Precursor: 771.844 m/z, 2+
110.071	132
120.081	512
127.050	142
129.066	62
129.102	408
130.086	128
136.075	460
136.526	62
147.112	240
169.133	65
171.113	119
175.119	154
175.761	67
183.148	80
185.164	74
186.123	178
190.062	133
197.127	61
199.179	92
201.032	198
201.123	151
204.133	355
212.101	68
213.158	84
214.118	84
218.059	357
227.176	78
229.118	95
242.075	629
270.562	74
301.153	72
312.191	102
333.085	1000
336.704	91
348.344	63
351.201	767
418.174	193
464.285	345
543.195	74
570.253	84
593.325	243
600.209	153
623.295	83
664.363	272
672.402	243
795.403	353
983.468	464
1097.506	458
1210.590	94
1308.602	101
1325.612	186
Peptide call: GC(cam)DLNGMMAEIFGK (prob. 99%)
Share of listed intensity explained: 65%
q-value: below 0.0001
From protein: Acetoin dehydrogenase E1 component TPP-dependent alpha subunit (BATR1942_01640, A0ABN3Z5V3)
Protein positions: 83-96
Observed mass: 1541.673 Da
Order taken from the database: G1-C2, G6-M7
Fragment assignments:
333.085 → b3
351.201 → y3
120.081 → Imm-F
983.468 → y9
1097.506 → y10
129.102 → y1-H2O
218.059 → b2
204.133 → y2
795.403 → y7
464.285 → y4
664.363 → y6
593.325 → y5
147.112 → y1
1325.612 → y12
186.123 → y2-H2O
600.209 → b6-NH3
201.123 → DL-CO internal
190.062 → a2
130.086 → y1-NH3
1308.602 → y12-NH3
229.118 → DL internal
1210.590 → y11

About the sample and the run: Species: Bacillus atrophaeus ATCC 9372. Sample details: strain: ATCC 9372; material: spores; extract: SDS-PAGE single band, trypsin digest. Cleavage enzyme: trypsin. These spectra were measured on Q Exactive HF.